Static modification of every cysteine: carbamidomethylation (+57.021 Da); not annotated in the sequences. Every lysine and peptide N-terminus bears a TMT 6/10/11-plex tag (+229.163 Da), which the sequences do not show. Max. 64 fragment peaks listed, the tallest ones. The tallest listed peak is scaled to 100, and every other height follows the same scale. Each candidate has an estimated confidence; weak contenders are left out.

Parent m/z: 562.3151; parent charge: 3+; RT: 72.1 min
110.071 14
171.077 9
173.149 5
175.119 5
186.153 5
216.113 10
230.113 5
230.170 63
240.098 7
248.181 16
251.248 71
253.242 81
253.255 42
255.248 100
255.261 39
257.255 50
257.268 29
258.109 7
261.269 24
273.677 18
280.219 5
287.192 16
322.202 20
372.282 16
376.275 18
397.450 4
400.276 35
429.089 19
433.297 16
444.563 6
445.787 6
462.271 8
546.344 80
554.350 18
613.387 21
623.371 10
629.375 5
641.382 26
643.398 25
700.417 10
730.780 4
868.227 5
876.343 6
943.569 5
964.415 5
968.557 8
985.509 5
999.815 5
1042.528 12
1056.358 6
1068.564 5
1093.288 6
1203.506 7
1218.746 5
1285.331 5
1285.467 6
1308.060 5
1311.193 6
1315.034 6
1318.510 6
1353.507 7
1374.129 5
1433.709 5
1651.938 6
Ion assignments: 230.170 [intact tag] | 240.098 [int GSP(ox)-18] | 258.109 [int GSP(ox)] | 273.677 [y(3)^2] | 287.192 [b(1)] | 322.202 [y(4)^2] | 372.282 [a(2)] | 376.275 [y(1)] | 400.276 [b(2)] | 433.297 [y(2)] | 546.344 [y(3)] | 554.350 [b(4)] | 613.387 [a(5)] | 623.371 [b(5)-18] | 641.382 [b(5)] | 643.398 [y(4)] | 700.417 [y(5)] | 985.509 [b(9)] | 1042.528 [b(10)]
Likeliest peptide: GLPGSP(ox)GSSGPP(ox)GK
Assignment confidence: 70%

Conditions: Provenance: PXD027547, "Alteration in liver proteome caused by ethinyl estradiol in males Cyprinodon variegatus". Sample species: Cyprinodon variegatus. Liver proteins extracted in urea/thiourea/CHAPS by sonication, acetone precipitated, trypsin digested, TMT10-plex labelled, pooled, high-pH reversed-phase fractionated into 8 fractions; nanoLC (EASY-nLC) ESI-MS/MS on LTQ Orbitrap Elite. The sample: run type: fraction series; material: liver; sex: male; TMT mix: 5 ethinyl estradiol 100 ng/L pools and 5 solvent control (DMSO) pools; time: 7 days exposure. The protease used was trypsin. These spectra were measured on LTQ Orbitrap Elite.